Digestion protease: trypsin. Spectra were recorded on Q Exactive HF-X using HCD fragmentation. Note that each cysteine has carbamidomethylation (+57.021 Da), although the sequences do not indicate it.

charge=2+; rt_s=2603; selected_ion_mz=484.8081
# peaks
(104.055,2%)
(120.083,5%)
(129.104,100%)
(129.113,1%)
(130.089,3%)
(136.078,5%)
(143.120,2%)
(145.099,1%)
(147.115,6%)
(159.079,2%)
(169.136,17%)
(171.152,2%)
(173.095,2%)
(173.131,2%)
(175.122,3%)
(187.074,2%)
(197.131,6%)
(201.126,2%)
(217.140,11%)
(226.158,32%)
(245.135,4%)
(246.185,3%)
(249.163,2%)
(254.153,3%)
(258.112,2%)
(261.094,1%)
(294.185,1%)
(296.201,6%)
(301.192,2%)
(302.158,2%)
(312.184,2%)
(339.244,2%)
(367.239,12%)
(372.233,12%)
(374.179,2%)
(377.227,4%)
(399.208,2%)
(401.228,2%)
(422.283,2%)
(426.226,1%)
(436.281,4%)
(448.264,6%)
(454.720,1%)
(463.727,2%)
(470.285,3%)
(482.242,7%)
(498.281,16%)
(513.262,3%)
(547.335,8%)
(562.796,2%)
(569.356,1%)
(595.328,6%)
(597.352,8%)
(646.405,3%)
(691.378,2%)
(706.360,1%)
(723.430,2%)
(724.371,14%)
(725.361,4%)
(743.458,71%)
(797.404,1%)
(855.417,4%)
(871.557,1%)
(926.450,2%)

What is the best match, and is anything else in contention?
1. PKPVVAMVK (secure)

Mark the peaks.
104.055 is immonium M; 129.104 is y1-H2O; 130.089 is y1-NH3; 147.115 is y1; 226.158 is b2; 246.185 is y2; 296.201 is int. PVV; 302.158 is int. VAM; 367.239 is int. PVVA; 372.233 is y7²⁺; 377.227 is y3; 401.228 is int. VVAM; 422.283 is b4; 436.281 is y8²⁺; 448.264 is y4; 498.281 is int. PVVAM; 547.335 is y5; 597.352 is int. PVVAMV; 646.405 is y6; 723.430 is b7; 743.458 is y7; 871.557 is y8

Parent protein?
1,4-dihydroxy-2-naphthoyl-CoA synthase (menB, A0A2R8A3L4, Carnobacterium divergens), residues 106 to 114.